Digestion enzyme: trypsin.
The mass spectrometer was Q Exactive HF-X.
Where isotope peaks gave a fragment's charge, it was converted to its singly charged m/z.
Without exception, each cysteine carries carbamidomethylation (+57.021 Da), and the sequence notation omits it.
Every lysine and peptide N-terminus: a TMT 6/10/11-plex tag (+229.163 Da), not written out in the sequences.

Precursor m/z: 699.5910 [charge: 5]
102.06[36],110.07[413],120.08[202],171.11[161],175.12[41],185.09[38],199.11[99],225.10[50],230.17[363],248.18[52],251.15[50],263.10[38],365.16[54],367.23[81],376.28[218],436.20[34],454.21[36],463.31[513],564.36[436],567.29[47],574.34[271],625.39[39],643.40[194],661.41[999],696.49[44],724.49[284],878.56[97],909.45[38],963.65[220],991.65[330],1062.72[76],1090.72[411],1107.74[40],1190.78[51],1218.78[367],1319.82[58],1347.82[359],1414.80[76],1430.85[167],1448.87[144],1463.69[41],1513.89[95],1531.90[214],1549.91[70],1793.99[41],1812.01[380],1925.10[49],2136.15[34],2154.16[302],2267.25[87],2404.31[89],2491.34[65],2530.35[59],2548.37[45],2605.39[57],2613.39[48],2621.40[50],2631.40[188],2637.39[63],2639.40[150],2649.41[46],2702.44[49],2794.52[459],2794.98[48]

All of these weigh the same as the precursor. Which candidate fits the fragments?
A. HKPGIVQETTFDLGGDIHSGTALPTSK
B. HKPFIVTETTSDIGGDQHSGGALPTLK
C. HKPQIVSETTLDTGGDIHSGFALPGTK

A, peptide HKPGIVQETTFDLGGDIHSGTALPTSK.

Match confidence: confident, 99%
Fragment assignments:
- 661.41: y4
- 463.31: y2
- 564.36: y3
- 110.07: imm H
- 1090.72: b6
- 1812.01: b12
- 1218.78: b7
- 230.17: tag ion
- 1347.82: b8
- 991.65: b5
- 2154.16: b16
- 724.49: b2
- 963.65: a5
- 376.28: y1
- 1531.90: b10-H2O
- 120.08: imm F
- 643.40: y4-H2O
- 2631.40: b21-H2O
- 1430.85: b9-H2O
- 171.11: int. GI
- 1448.87: b9
- 199.11: int. PT
- 878.56: b4
- 2404.31: b18
- 2267.25: b17
- 367.23: b1
- 1062.72: a6
- 1549.91: b10
- 2491.34: b19
- 2530.35: b20-H2O
- 1319.82: a8
- 1190.78: a7
- 2621.40: a21
- 251.15: int. IH
- 225.10: int. HS
- 2702.44: b22-H2O
- 1925.10: b13
- 2649.41: b21
- 2548.37: b20
- 696.49: a2
- 1793.99: b12-H2O
- 263.10: int. FD
- 102.06: imm E
- 2136.15: b16-H2O